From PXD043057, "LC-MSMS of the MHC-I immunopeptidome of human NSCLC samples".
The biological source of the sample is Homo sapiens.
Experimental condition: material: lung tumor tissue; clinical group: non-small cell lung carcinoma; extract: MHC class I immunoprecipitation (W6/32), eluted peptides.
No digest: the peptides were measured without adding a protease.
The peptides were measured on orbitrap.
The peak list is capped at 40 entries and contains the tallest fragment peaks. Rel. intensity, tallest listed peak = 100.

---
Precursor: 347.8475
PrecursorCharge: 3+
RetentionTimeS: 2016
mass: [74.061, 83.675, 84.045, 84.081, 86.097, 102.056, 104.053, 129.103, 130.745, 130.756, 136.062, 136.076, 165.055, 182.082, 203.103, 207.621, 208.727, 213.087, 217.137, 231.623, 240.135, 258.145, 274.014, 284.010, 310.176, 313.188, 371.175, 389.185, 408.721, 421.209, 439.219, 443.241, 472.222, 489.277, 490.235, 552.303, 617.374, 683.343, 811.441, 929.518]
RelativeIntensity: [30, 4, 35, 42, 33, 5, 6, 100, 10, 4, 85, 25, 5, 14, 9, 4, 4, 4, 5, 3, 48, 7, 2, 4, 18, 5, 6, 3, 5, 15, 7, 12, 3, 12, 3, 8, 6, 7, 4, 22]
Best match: TEKMIEKY
Probability correct: 0.99
Molecular formula: C46H76N10O15S | Precursor mass error: -0.5 ppm | Bond coverage: 6 of 7
Labelled peaks:
  74.061 a1
  84.045 immonium E-H2O
  84.081 immonium K-NH3
  86.097 immonium L/I
  102.056 immonium E
  104.053 immonium M
  136.076 immonium Y
  182.082 y1
  203.103 a2
  213.087 b2-H2O
  310.176 y2
  371.175 internal EKM-H2O
  389.185 internal EKM
  421.209 y3-H2O
  439.219 y3
  472.222 b4-H2O
  490.235 b4
  552.303 y4
  683.343 y5
  811.441 y6